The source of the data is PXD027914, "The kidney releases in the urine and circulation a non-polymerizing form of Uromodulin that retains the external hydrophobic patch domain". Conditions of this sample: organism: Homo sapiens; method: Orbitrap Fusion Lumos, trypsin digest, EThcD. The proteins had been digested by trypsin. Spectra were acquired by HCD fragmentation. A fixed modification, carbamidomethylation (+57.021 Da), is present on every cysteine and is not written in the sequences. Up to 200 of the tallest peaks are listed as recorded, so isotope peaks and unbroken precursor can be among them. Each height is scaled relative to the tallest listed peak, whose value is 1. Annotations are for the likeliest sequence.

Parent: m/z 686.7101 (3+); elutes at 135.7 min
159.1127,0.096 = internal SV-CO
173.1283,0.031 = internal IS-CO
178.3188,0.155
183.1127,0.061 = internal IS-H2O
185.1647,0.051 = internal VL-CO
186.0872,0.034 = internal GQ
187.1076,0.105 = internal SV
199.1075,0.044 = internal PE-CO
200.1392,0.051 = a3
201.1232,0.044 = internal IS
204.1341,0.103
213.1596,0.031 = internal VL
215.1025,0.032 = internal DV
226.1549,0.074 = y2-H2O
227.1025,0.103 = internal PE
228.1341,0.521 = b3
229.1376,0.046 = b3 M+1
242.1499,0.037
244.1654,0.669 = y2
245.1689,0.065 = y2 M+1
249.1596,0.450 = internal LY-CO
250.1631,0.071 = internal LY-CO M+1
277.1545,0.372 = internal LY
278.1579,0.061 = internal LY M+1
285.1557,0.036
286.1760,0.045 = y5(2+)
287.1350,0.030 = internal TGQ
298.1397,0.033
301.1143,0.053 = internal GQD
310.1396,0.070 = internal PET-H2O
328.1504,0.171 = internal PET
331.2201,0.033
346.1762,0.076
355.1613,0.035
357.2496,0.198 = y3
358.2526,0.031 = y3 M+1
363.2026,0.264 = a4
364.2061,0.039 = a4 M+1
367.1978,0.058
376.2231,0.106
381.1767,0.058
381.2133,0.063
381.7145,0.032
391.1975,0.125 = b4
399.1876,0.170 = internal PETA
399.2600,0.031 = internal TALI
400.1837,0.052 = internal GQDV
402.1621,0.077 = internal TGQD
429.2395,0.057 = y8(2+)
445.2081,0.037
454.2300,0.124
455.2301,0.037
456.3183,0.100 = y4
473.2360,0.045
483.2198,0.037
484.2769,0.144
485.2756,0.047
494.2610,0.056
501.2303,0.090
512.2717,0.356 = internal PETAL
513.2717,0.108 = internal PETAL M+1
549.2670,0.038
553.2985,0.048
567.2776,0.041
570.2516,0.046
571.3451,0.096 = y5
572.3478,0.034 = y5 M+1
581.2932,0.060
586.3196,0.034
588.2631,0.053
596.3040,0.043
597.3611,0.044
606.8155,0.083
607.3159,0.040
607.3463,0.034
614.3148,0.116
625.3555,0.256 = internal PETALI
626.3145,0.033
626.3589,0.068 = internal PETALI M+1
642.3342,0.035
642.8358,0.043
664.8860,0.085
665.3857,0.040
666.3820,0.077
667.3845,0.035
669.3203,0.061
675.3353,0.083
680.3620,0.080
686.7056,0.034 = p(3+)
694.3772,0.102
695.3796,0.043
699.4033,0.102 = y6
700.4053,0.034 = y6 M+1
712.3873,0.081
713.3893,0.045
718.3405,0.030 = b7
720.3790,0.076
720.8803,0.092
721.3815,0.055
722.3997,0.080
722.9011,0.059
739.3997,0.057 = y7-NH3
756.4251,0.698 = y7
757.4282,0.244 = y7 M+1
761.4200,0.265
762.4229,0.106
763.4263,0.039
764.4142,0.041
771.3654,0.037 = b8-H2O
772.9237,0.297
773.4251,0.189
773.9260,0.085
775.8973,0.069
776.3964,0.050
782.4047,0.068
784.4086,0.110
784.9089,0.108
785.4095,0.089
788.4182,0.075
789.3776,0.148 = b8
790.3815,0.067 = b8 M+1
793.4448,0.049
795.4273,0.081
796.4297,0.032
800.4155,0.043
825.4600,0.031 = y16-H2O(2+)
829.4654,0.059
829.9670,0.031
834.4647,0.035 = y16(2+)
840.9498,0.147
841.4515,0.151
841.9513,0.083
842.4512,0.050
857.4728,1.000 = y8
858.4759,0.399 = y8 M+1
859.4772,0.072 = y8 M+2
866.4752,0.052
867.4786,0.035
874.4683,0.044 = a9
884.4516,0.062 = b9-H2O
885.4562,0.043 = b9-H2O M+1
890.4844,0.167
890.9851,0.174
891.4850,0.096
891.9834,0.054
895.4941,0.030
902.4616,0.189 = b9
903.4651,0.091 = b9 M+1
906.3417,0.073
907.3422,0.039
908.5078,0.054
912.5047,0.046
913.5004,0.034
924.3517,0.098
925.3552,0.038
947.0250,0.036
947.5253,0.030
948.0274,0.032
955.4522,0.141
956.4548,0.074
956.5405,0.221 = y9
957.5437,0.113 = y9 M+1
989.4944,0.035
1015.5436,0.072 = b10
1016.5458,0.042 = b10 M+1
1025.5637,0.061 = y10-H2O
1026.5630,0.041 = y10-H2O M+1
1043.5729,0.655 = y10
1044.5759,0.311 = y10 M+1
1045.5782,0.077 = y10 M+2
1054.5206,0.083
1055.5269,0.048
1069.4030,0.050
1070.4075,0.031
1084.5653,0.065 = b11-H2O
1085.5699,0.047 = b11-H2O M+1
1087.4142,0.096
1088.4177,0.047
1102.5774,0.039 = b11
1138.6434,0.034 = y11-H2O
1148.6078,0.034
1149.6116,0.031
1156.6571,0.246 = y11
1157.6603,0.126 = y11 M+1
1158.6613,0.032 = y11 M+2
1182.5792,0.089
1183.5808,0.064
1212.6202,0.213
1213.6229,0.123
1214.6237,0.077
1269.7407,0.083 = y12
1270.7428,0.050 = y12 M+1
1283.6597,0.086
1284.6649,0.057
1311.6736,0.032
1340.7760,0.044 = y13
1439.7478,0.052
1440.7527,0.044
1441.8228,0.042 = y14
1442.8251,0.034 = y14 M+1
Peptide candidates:
1. GGLYPETALISVTGQDVLPK - 0.99
Modified residues: none; Calculated mass: 2057.1045 Da; Precursor mass error: +1.9 ppm; Intensity explained: 58%; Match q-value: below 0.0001; Order taken from the database: G1-L3, P5-E6, P19-K20